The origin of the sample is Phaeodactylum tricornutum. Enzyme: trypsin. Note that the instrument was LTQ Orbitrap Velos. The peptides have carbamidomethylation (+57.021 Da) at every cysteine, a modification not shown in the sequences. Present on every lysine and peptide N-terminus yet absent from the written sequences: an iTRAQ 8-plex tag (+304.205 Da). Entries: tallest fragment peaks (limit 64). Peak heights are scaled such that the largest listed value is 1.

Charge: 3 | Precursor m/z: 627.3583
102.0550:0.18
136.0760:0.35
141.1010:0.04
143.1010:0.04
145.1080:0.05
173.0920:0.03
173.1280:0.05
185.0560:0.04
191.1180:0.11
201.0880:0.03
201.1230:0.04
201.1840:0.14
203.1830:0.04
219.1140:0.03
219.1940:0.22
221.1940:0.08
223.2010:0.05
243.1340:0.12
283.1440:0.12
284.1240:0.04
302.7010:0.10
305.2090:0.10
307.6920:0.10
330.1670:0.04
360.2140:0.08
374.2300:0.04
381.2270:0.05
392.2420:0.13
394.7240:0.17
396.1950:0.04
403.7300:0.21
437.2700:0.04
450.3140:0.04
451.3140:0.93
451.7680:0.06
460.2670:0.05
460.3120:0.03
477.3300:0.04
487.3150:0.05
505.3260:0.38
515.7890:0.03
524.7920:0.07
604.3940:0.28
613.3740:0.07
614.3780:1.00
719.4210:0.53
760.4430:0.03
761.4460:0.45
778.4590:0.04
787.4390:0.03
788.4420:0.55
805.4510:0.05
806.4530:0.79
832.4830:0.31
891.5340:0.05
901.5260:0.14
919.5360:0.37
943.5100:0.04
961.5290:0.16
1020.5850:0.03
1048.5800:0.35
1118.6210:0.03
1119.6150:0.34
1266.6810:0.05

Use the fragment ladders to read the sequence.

With a charge of 3+, the precursor at m/z 627.3583 amounts to 1879.053 Da as a neutral molecule.

y series, read from the C-terminus, beginning at water plus a proton (19.018):
y1 451.3140: +432.2962 = K(+304.21)
y2 614.3780: +163.0640 = Y
y3 761.4460: +147.0680 = F
y4 832.4830: +71.0370 = A
y5 961.5290: +129.0460 = E
End of the y ladder to MH+: 918.53 = unidentified residues

With a proton (1.007) as the starting point, the b ladder from the N-terminus reads:
b1 392.2420: +391.2347 = S with the terminal +304.21
b2 505.3260: +113.0840 = L/I
b3 604.3940: +99.0680 = V
b4 719.4210: +115.0270 = D
b5 806.4530: +87.0320 = S
b6 919.5360: +113.0830 = L/I
b7 1048.5800: +129.0440 = E
b8 1119.6150: +71.0350 = A
b9 1266.6810: +147.0660 = F
Mass difference, last b ion to MH+ minus H2O: 595.37 = perhaps K(+304.21) + Y (order unknown)

The matching peptide is SLVDSLEAFYK; 1879.055 Da is its calculated mass. These steps cannot tell L from I.

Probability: 99%
Explained peaks: 102.06 -> Imm-E | 136.08 -> Imm-Y | 173.09 -> int EA-CO | 173.13 -> int SL-CO | 191.12 -> int AF-CO | 201.09 -> int EA | 201.12 -> int SL | 219.11 -> int AF | 243.13 -> int LE | 305.21 -> whole tag | 307.69 -> y2++ | 330.17 -> int SLE | 381.23 -> y3++ | 392.24 -> b1 | 451.31 -> y1 | 477.33 -> a2 | 487.32 -> b2-H2O | 505.33 -> b2 | 604.39 -> b3 | 614.38 -> y2 | 719.42 -> b4 | 761.45 -> y3 | 778.46 -> a5 | 788.44 -> b5-H2O | 806.45 -> b5 | 832.48 -> y4 | 901.53 -> b6-H2O | 919.54 -> b6 | 943.51 -> y5-H2O | 961.53 -> y5 | 1020.59 -> a7 | 1048.58 -> b7 | 1119.62 -> b8 | 1266.68 -> b9